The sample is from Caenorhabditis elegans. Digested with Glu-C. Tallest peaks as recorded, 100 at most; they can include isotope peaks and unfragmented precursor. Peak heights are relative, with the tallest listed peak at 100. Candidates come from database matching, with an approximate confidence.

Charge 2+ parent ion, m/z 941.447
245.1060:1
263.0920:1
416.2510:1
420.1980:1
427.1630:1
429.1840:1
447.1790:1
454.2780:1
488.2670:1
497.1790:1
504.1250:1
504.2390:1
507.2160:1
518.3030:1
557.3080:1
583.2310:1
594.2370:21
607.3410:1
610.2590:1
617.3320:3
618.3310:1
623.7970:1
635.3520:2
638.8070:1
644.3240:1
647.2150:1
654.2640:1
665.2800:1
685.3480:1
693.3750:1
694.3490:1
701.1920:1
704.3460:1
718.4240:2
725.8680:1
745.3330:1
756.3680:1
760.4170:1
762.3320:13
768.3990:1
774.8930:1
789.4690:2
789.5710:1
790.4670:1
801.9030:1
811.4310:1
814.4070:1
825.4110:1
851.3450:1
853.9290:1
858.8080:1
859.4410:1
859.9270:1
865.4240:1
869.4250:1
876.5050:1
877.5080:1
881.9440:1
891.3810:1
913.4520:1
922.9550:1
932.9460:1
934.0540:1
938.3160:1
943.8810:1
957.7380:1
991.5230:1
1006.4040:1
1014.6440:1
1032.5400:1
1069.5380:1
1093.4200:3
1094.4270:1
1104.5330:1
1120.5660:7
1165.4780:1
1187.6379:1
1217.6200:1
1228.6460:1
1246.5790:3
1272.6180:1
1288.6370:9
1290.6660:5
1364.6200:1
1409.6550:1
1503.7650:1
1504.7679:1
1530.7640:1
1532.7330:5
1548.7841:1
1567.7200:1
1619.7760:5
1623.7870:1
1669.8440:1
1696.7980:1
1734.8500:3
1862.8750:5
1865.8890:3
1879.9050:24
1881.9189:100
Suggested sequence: YVVRSLASDEPAPFSDE
Probability correct: 0.90
Calculated mass: 1880.8792 Da | Share of listed intensity explained: 28% | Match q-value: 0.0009 | Source protein: Putative choline-phosphate cytidylyltransferase (pcyt-1, P49583) | Residues: 35-51 | Organism: Caenorhabditis elegans | Neutral mass: 1880.879 Da
Ion assignments: 263.0920 = y2 | 497.1790 = y4 | 518.3030 = b4 | 594.2370 = y5 | 665.2800 = y6 | 718.4240 = b6 | 762.3320 = y7 | 789.4690 = b7 | 790.4670 = b7 M+1 | 801.9030 = b15-17^2 | 859.9270 = y16^2 | 876.5050 = b8 | 877.5080 = b8 M+1 | 891.3810 = y8 | 932.9460 = precursor-17^2 | 991.5230 = b9 | 1006.4040 = y9 | 1093.4200 = y10 | 1094.4270 = y10 M+1 | 1120.5660 = b10 | 1217.6200 = b11 | 1288.6370 = b12 | 1619.7760 = b15 | 1734.8500 = b16